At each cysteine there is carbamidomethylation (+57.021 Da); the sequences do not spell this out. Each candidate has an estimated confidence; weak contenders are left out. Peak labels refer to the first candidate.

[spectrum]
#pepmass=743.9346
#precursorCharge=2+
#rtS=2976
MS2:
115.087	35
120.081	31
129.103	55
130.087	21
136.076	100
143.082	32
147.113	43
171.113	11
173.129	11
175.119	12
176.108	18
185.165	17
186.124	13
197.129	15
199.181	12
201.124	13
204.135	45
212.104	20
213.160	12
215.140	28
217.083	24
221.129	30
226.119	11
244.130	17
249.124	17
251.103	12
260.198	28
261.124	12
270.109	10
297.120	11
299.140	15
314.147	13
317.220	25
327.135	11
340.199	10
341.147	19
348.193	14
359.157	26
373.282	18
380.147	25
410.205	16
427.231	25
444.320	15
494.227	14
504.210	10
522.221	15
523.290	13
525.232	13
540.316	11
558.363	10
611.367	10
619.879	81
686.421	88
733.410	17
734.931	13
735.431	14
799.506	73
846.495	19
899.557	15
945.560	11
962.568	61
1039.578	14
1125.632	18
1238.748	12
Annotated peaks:
147.113	y1 +K
204.135	y2 +G
317.220	y3 +I
558.363	y5 +QI
899.557	y8 +DLI
1238.748	y11 +PNK
619.879	y11²⁺
249.124	b2 +FT
129.103	y1-H2O
130.087	y1-NH3
186.124	y2-H2O
611.367	y11-NH3²⁺
221.129	a2
734.931	precursor-H2O²⁺
735.431	precursor-NH3²⁺
340.199	internal PNK
120.081	imm F
Top hit: FTPNKDLIQIIGK
P(correct): 0.99
Modifications: none; Chemical formula: C69H115N17O19; Precursor mass error: -0.6 ppm; Explained intensity: 30%
Likely also present: AATDYYLGNAAIIK/2 at m/z 742.39, with b2 143.082, b3 244.130, y2 260.198, b4 359.157, y3 373.282, y4 444.320, b5 522.221, y7 686.421, y8 799.506, y9 962.568, y10 1125.632

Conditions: Experimental condition: organism: mouse cecal microbiota; treatment: 100% U-13C glucose labelling; medium: deoxygenated M9 medium with 0.3 g/L sodium thioglycolate; setting: anaerobic incubation. Protease: trypsin. Measured on Orbitrap Fusion Lumos (HCD).